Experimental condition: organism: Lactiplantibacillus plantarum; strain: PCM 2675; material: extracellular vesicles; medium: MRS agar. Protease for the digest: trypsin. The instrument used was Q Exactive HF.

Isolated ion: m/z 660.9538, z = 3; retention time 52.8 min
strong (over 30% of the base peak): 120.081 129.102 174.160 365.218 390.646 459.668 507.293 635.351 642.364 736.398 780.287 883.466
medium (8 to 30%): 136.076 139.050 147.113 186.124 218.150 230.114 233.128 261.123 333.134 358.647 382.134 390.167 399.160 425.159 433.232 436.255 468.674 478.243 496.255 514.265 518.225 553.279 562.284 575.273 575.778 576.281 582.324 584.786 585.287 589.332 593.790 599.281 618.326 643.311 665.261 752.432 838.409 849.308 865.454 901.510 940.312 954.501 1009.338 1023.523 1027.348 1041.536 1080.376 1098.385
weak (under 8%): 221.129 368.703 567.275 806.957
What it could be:
1. PYEQM[Oxidation]DC[Carbamidomethyl]SAFTQAAFAK [very strong, 99%]
Molecular formula: C86H125N21O29S2
Calculated monoisotopic mass: 1979.8393 Da
Error: +0.1 ppm
Cleavages seen: 15 of 16
Measured neutral mass: 1979.840 Da
Order not fixed by the main ion series: P1-Y2
Fragment matches: 120.081: imm F | 129.102: y1-H2O | 136.076: imm Y | 147.113: y1 | 218.150: y2 | 230.114: int. TQ | 233.128: a2 | 261.123: b2 | 365.218: y3 | 368.703: y7²⁺ | 390.167: b3 | 433.232: y8-H2O²⁺ | 436.255: y4 | 507.293: y5 | 518.225: b4 | 618.326: y6-NH3 | 635.351: y6 | 665.261: b5 | 736.398: y7 | 780.287: b6 | 865.454: y8-H2O | 883.466: y8 | 940.312: b7 | 954.501: y9 | 1009.338: b8-H2O | 1023.523: y10-H2O | 1027.348: b8 | 1041.536: y10 | 1080.376: b9-H2O | 1098.385: b9